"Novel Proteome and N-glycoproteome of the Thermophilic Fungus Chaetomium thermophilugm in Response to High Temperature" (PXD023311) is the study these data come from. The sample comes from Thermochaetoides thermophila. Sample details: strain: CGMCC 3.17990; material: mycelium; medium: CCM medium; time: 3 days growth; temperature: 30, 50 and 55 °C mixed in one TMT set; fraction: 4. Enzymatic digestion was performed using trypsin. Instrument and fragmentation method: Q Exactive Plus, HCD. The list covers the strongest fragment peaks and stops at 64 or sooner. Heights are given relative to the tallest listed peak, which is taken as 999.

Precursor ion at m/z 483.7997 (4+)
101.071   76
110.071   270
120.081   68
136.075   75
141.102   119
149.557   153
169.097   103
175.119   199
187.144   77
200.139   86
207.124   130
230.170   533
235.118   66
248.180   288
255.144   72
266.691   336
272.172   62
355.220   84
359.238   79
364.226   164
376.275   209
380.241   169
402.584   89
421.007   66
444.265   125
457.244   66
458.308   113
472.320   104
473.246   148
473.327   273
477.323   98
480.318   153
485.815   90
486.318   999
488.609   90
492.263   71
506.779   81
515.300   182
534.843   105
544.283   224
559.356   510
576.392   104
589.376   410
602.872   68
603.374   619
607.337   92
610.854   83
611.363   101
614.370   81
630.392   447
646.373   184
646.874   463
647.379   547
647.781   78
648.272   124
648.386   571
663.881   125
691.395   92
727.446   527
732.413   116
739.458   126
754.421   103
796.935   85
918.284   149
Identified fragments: 110.071 = Imm-H, 175.119 = y1, 230.170 = tag ion, 355.220 = y7-H2O^2+, 359.238 = y3, 364.226 = y7^2+, 402.584 = b7^3+, 444.265 = b2, 458.308 = y4, 486.318 = b5^2+, 515.300 = b3, 534.843 = b6^2+, 559.356 = y5, 603.374 = b7^2+, 614.370 = b4, 630.392 = y6, 727.446 = y7
Leading candidate: (tmt)-VDAVK(tmt)PHPATVAIR
Estimated confidence: 99%
PTMs: a TMT 6/10/11-plex tag on the N-terminus and a TMT 6/10/11-plex tag on K5; Chemical formula: C82[13C]8H152N22[15N]2O22; Monoisotopic mass: 1931.1722 Da; Matched intensity: 42%; Cleavages seen: 11 of 13; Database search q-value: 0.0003; Protein: Uncharacterized protein (CTHT_0062370, G0SE44); Protein positions: 26-39; Taxon: Chaetomium thermophilum